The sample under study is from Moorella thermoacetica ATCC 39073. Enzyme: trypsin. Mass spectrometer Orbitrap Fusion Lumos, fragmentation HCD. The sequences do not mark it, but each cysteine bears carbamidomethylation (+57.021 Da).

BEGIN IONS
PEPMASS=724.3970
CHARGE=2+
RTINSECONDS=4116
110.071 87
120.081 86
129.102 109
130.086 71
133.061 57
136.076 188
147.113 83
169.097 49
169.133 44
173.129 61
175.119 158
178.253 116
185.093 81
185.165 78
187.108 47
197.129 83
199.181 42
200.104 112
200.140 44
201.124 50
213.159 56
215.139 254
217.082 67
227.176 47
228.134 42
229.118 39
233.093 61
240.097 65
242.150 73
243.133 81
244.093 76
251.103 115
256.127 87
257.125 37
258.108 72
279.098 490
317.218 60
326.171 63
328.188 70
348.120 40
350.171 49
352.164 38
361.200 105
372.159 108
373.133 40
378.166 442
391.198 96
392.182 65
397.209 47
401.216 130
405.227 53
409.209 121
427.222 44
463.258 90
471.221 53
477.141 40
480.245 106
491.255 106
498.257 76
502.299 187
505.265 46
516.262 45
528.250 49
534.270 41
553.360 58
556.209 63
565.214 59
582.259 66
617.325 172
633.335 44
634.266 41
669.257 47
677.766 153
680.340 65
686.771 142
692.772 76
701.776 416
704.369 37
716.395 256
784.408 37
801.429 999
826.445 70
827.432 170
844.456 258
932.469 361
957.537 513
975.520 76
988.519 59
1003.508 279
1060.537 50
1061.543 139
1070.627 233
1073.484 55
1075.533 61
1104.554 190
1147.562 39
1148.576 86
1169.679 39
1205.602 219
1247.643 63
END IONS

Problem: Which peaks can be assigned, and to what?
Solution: y1+ (147.113), y3+ (317.218), y5+ (502.299), y6+ (617.325), y7+ (716.395), y8+ (844.456), y9+ (957.537), y10+ (1070.627), y11+ (1169.679), b2+ (279.098), b3+ (378.166), b4+ (491.255), b9+ (1003.508), y1-H2O+ (129.102), y1-NH3+ (130.086), y8-H2O+ (826.445), y8-NH3+ (827.432), a2+ (251.103), a3+ (350.171), a4+ (463.258), a9+ (975.520), internal-GQA (257.125), internal-DVI (328.188), Y immonium (136.076)

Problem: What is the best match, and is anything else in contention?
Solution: YDVILQVDGQAVK
Conf.: secure, 99%
Likely interfering peptide: EITTAMPAVEMVR (2+, m/z 724.37): y1+ (175.119), b2+ (243.133), y3+ (405.227), y4+ (534.270), y5+ (633.335), y7+ (801.429), y8+ (932.469), y10+ (1104.554), y11+ (1205.602)